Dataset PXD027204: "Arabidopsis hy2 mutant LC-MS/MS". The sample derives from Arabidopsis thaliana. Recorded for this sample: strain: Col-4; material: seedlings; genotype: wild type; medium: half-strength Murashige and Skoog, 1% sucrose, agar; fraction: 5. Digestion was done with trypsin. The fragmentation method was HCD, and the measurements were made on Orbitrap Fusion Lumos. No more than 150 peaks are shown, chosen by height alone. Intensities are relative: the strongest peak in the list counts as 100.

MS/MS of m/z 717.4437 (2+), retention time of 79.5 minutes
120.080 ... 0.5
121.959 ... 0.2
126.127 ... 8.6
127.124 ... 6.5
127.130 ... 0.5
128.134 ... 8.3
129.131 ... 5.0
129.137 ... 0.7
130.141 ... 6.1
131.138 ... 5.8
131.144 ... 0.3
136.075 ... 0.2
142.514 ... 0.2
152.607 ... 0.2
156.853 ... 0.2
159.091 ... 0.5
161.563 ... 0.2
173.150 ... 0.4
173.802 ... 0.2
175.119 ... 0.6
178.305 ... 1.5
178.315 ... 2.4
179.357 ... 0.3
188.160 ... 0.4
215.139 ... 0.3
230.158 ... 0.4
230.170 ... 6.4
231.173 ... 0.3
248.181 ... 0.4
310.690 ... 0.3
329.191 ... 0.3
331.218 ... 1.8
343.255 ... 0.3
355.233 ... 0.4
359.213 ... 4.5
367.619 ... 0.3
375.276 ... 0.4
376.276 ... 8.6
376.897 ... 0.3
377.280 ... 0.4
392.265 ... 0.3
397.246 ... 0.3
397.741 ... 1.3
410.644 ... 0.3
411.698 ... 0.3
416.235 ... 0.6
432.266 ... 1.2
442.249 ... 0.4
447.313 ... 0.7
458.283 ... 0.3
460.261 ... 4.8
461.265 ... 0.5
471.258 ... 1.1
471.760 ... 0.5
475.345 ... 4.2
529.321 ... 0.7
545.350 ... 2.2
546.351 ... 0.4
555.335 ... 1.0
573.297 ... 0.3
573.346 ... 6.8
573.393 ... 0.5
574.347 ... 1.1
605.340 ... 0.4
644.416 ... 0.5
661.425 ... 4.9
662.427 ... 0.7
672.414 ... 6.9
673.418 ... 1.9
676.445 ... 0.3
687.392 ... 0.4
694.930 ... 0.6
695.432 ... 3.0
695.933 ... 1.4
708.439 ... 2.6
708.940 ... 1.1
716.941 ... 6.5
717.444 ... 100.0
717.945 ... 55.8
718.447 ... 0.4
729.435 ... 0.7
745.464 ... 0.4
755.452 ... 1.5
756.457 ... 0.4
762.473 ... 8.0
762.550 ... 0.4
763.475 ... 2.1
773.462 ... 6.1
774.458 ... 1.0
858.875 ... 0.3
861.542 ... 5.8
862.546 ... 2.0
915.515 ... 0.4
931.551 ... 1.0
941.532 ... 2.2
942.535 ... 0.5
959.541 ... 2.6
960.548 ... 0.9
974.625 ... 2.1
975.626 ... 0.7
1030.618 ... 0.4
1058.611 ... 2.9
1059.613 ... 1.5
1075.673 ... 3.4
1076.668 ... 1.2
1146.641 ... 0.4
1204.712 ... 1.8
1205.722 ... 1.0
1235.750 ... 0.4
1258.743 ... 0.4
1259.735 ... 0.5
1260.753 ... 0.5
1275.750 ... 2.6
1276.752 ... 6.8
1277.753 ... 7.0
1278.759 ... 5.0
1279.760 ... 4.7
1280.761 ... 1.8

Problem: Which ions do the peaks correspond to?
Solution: reporter ion (126.127); reporter ion (127.124); reporter ion (127.130); reporter ion (128.134); reporter ion (129.131); reporter ion (129.137); reporter ion (130.141); reporter ion (131.138); reporter ion (131.144); Imm-W (159.091); int. TI (215.139); whole tag (230.170); whole tag+i (231.173); a1 (331.218); b1 (359.213); y1 (376.276); y1+i (377.280); a2 (432.266); b2-18 (442.249); b2 (460.261); b2+i (461.265); y2 (475.345); a3 (545.350); a3+i (546.351); b3-18 (555.335); b3 (573.346); b3+i (574.347); a4 (644.416); y3 (661.425); y3+i (662.427); b4 (672.414); b4+i (673.418); prec-18^2 (708.439); prec-18^2+i (708.940); prec^2 (717.444); prec^2+i (717.945); prec^2+2i (718.447); a5 (745.464); b5-18 (755.452); b5-18+i (756.457); y4 (762.473); y4+i (763.475); b5 (773.462); y5 (861.542); y5+i (862.546); a6 (931.551); b6-18 (941.532); b6-18+i (942.535); b6 (959.541); b6+i (960.548); y6 (974.625); y6+i (975.626); a7 (1030.618); b7 (1058.611); b7+i (1059.613); y7 (1075.673); y7+i (1076.668)

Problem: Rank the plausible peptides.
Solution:
* (tmt)-ETIVTWVK(tmt) - 99%

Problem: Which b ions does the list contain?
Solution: b1, b2, b3, b4, b5, b6 and b7.